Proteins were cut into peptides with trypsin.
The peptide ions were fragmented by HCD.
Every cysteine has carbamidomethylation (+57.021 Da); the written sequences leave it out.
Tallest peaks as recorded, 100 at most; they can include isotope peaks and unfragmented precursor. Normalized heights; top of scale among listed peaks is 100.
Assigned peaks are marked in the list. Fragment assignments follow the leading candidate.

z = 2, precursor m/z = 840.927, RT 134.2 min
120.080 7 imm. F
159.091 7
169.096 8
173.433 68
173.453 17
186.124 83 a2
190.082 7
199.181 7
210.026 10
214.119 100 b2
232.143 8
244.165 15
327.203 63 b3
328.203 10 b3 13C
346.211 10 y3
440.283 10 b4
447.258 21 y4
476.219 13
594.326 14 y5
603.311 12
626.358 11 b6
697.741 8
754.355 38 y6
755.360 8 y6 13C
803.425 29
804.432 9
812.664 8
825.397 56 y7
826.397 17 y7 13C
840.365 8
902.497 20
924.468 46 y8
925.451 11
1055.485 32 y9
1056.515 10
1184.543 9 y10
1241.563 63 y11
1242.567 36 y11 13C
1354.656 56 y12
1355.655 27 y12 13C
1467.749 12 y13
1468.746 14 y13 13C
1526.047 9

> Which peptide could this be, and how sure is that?
NVILGEMVACFTQAK
Reliability: very high, 99%

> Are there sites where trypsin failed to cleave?
None present.

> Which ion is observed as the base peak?
m/z 214.119 represents b2, namely the first 2 residues (NV), charge 1+.